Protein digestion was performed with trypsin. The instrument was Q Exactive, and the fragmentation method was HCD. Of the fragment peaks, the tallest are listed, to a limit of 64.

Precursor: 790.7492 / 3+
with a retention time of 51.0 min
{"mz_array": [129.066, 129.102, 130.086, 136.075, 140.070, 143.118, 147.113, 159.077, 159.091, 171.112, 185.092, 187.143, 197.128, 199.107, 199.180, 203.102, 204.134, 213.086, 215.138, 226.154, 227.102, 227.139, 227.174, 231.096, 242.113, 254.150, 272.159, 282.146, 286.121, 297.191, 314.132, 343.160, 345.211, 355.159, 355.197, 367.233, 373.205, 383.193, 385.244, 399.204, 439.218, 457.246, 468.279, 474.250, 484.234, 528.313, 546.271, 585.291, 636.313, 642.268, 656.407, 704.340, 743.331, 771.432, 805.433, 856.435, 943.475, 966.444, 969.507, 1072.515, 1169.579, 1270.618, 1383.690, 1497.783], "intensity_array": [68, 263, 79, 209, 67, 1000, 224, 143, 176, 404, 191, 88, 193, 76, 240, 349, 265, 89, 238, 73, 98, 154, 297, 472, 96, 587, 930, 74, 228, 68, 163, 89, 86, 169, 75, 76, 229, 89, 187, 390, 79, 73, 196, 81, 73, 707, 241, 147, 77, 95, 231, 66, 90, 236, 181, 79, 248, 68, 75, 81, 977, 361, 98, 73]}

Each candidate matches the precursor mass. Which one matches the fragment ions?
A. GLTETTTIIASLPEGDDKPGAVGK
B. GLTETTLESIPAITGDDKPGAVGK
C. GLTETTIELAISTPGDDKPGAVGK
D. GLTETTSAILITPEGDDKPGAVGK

GLTETTSAILITPEGDDKPGAVGK, labeled D. Count the b and y ions that match: 12 for A, 8 for B, 8 for C and 14 for D.

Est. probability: 0.99
Annotated peaks: {"147.113": "y1", "204.134": "y2", "528.313": "y6", "656.407": "y7", "771.432": "y8", "943.475": "y10", "1072.515": "y11", "1169.579": "y12", "585.291": "y12++", "1270.618": "y13", "1383.690": "y14", "805.433": "y16++", "171.112": "b2", "272.159": "b3", "129.102": "y1-H2O", "130.086": "y1-NH3", "254.150": "b3-H2O", "383.193": "b4-H2O", "484.234": "b5-H2O", "856.435": "b9-H2O", "969.507": "b10-H2O", "143.118": "a2", "129.066": "int(GA)", "159.077": "int(SA)", "185.092": "int(TT-H2O)", "187.143": "int(LT-CO)", "197.128": "int(LT-H2O)", "199.107": "int(TP)", "199.180": "int(IL-CO)", "203.102": "int(TT)", "213.086": "int(TE-H2O)", "215.138": "int(LT)", "226.154": "int(KP)", "227.102": "int(PE)", "227.174": "int(IL)", "231.096": "int(TE)", "373.205": "int(TSAI)", "385.244": "int(SAIL)", "642.268": "int(PEGDDK)"}